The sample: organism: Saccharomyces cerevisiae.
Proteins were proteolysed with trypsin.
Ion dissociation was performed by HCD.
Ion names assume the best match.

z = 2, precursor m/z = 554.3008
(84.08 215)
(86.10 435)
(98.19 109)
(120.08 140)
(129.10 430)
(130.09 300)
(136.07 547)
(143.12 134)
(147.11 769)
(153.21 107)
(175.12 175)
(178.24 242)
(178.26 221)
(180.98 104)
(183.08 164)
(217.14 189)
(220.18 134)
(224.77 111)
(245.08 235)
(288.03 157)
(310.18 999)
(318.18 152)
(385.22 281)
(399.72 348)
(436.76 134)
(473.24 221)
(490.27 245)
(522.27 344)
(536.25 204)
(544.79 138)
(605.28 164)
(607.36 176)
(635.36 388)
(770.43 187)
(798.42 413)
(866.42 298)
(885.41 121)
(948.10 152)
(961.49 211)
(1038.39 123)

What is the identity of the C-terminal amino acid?
K (lysine).

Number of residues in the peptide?
It has 8 residues.

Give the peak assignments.
y1 147.11 | y2 310.18 | y3 473.24 | b3 385.22 | b4 522.27 | b5 635.36 | b5²⁺ 318.18 | b6 798.42 | b6²⁺ 399.72 | b7 961.49 | y1-H2O 129.10 | y1-NH3 130.09 | a5 607.36 | a6 770.43 | Imm-K-NH3 84.08 | Imm-L/I 86.10 | Imm-Y 136.07

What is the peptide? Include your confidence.
RLDHIYYK
Conf.: confident, 98%
Lower-ranked matches: nothing close